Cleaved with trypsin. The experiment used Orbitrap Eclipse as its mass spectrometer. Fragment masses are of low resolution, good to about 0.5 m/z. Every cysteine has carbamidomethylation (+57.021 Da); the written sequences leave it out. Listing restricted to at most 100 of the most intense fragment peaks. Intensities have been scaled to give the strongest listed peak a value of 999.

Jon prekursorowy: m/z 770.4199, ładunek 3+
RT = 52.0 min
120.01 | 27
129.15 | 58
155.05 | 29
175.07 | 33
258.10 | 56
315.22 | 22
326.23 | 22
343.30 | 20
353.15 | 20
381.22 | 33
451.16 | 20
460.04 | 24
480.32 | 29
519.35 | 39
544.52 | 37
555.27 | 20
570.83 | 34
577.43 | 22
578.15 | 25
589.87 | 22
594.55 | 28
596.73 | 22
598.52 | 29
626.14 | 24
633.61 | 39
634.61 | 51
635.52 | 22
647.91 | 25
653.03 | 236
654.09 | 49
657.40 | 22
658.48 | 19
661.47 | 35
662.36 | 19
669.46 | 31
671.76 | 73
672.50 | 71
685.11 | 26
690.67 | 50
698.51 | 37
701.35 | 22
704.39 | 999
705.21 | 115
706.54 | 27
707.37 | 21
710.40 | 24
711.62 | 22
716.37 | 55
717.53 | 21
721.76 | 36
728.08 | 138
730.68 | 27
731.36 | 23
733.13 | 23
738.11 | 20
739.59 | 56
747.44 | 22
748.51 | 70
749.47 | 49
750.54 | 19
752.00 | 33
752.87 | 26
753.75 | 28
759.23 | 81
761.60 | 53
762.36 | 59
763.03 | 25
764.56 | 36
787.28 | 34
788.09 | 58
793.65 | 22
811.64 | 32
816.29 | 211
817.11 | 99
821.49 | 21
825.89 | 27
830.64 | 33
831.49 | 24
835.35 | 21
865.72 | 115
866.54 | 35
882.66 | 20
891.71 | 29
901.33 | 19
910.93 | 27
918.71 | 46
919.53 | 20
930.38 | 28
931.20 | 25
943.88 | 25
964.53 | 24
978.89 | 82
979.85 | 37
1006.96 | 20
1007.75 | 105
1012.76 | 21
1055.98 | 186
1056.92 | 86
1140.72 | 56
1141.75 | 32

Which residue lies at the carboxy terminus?
R, arginine.

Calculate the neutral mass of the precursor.
Evaluating 3 × (m/z − 1.00728) gives 2308.238 Da.

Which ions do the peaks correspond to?
y1+ +R 175.07 | y6+ 669.46 | y15++ 759.23 | y17++ +GG 816.29 | y18++ +V 865.72 | y20++ +PE 978.89 | y20+++ 653.03 | y22++ +PG 1055.98 | y22+++ 704.39 | y23+++ +A 728.08 | b2+ +GA 129.15

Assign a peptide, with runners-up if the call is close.
GAAPGPEVGGHIAGTPASILGRPAR, very strong

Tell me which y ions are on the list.
y1, y6, y15, y17, y18, y20, y22 and y23.